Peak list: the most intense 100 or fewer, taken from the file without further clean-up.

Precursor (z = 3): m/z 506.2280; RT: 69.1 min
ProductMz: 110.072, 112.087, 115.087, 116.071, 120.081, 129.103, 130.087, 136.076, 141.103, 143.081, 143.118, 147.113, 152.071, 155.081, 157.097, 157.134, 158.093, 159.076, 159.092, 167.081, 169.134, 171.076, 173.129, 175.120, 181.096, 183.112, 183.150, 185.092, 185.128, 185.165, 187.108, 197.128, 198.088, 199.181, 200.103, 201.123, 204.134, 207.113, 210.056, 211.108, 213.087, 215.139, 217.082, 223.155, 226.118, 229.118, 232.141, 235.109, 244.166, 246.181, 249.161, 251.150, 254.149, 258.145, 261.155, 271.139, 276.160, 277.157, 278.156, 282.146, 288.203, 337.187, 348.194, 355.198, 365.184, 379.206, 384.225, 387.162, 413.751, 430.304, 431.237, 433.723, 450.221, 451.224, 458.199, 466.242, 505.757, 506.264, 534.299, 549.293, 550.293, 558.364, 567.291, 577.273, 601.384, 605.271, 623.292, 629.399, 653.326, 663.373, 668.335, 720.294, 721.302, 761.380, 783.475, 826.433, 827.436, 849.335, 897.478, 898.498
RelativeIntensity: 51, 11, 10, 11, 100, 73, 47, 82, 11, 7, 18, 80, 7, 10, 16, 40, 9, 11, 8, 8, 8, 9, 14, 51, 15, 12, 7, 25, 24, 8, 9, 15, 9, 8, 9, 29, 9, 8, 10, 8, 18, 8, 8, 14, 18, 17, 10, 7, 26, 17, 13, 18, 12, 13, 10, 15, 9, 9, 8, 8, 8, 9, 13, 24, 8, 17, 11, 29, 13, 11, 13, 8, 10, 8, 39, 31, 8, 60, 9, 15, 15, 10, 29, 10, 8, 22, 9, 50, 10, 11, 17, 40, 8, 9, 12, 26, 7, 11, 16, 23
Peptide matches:
1) RDDAFDETTSFGR [high, 99%]
Modified residues: none
Chemical formula: C63H93N19O25
Theoretical neutral mass: 1515.6590 Da
Precursor mass error: +2.1 ppm
Share of listed intensity explained: 24%
Protein match: CUB-like domain-containing protein (C29F3.7, O17616)
Position in protein: 357-369
Organism: Caenorhabditis elegans
Order not fixed by the main ion series: R1-D3
Matched peaks: immonium R-NH3 at 112.087, immonium F at 120.081, y1-NH3 at 158.093, y1 at 175.120, y2 at 232.141, y3 at 379.206, b3 at 387.162, b4 at 458.199, y4 at 466.242, y5 at 567.291, a5 at 577.273, b5 at 605.271, y6 at 668.335, b6 at 720.294, b6 isotope at 721.302, b7 at 849.335

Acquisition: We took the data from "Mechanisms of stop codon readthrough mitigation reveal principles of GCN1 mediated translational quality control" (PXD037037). The study's record names Caenorhabditis elegans and Homo sapiens. The digesting enzyme was trypsin. Which instrument and fragmentation? Q Exactive HF and HCD.